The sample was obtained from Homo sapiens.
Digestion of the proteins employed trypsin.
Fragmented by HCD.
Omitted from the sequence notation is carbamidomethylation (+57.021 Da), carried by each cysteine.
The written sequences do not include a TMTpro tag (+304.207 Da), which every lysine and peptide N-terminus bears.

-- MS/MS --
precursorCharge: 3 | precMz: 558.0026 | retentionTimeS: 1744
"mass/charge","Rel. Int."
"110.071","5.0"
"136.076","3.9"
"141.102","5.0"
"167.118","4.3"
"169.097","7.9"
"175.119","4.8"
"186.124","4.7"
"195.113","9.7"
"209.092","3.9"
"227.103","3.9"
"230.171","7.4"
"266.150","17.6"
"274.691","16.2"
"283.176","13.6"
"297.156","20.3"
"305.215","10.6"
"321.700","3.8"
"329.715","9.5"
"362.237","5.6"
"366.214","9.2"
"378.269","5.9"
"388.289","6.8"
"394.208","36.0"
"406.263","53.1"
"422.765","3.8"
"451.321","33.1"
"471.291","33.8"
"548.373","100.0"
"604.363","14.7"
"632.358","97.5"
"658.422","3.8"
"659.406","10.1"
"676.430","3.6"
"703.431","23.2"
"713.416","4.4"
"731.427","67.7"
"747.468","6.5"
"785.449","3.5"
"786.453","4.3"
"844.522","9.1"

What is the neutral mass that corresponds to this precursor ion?
1670.986 Da = 3 × (m/z − 1.00728).

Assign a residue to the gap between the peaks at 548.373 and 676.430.
Difference 128.057, in line with glutamine (Q) (residue mass 128.059).

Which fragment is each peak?
451.321 [y1 +K]; 548.373 [y2 +P]; 274.691 [y2++]; 676.430 [y3 +Q]; 747.468 [y4 +A]; 844.522 [y5 +P]; 422.765 [y5++]; 471.291 [y6++ +P]; 406.263 [b1 +T]; 632.358 [b3 +PE]; 731.427 [b4 +V]; 658.422 [y3-H2O]; 659.406 [y3-NH3]; 713.416 [b4-H2O]; 378.269 [a1]; 604.363 [a3]; 703.431 [a4]; 141.102 [internal PA-CO]; 167.118 [internal PP-CO]; 169.097 [internal PA]; 195.113 [internal PP]; 209.092 [internal PE-H2O]; 227.103 [internal PE]; 266.150 [internal PPA]; 297.156 [internal PAQ]; 394.208 [internal PPAQ]; 305.215 [intact tag]

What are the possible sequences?
TPEVPPAQPK
ID confidence: 0.99

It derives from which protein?
Protein PRRC2C (PRRC2C, Q9Y520), residues 96 to 105.

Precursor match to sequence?
A theoretical m/z of 558.0024 puts the error at +0.4 ppm.

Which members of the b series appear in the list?
b1, b3 and b4.

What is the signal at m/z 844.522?
Peak m/z 844.522 -> y5: the last 5 residues (PAQPK), charge 1+.